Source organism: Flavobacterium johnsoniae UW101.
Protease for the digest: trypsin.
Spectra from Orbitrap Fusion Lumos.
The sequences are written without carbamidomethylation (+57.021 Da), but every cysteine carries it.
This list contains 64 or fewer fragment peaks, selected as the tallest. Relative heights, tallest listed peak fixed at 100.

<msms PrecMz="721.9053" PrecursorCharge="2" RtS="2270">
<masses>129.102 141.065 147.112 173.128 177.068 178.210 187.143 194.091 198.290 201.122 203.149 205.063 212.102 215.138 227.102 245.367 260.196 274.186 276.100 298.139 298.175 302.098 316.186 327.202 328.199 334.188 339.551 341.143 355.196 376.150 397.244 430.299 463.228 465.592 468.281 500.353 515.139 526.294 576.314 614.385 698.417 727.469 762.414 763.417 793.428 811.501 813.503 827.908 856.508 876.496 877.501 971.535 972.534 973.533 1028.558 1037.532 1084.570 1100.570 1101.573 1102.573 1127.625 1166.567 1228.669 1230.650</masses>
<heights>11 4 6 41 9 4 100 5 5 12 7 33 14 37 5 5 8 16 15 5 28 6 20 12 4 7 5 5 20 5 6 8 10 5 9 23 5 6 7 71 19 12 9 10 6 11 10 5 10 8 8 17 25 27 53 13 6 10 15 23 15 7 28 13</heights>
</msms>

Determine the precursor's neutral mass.
In daltons, 1441.796, from (m/z − 1.00728) × 2.

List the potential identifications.
1. TITVGDELPSGILK, 99%

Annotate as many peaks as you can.
- a2, 187.14
- y6, 614.39
- y10, 1028.56
- internal TV-CO, 173.13
- b2, 215.14
- b3-H2O, 298.18
- y12, 1228.67
- internal LPSG, 355.20
- b3, 316.19
- y9, 971.54
- y11, 1127.63
- internal TV, 201.12
- y7, 727.47
- y1-H2O, 129.10
- y8, 856.51
- internal PSGIL, 468.28
- y4, 430.30
- y2, 260.20
- internal GDE, 302.10
- b4-H2O, 397.24
- y1, 147.11

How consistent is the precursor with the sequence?
The deviation from the calculated m/z of 721.9087 is -4.7 ppm.

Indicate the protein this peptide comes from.
DNA-directed RNA polymerase subunit beta (rpoB, A5FIJ3), residues 1018 to 1031.